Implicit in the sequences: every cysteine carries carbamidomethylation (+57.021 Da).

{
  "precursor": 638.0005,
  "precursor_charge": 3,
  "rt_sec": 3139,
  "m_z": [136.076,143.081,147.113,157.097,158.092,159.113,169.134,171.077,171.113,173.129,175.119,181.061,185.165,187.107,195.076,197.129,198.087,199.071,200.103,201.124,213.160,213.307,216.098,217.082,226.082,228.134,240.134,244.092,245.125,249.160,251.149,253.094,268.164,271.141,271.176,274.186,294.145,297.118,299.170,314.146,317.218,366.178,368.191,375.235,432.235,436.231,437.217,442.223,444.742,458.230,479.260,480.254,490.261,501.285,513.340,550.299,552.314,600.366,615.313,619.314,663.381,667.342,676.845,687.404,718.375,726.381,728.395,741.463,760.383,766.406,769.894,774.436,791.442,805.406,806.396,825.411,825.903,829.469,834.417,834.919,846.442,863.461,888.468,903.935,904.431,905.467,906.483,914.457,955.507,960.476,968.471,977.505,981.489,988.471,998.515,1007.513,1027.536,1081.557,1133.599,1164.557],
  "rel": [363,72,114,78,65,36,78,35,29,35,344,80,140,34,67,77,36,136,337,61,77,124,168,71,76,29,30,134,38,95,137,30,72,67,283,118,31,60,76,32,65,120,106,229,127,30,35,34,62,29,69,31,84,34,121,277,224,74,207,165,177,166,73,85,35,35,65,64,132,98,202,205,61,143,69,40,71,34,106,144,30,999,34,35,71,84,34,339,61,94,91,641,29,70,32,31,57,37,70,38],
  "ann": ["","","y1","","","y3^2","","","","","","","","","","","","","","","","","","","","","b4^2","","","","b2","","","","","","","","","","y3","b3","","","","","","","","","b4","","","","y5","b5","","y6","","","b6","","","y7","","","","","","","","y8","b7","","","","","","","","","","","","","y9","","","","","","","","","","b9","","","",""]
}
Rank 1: LHDIAIQSEMSSSPVAVK (prob. 0.99)
Molecular formula: C82H138N22O28S
Precursor error: +1.3 ppm
Share of listed intensity explained: 15%
Bond coverage: 13 of 17
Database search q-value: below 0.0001
Observed mass: 1910.980 Da
Order taken from the database: L1-H2, S8-E9, P14-V15, A16-V17

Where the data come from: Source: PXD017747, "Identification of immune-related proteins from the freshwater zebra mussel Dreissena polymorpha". The sample comes from Dreissena polymorpha. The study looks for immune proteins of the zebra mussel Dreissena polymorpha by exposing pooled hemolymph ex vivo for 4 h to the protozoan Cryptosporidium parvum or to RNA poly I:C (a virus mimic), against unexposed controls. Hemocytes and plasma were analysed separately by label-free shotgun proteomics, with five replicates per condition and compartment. Digested with trypsin. The mass spectrometer was Q Exactive HF.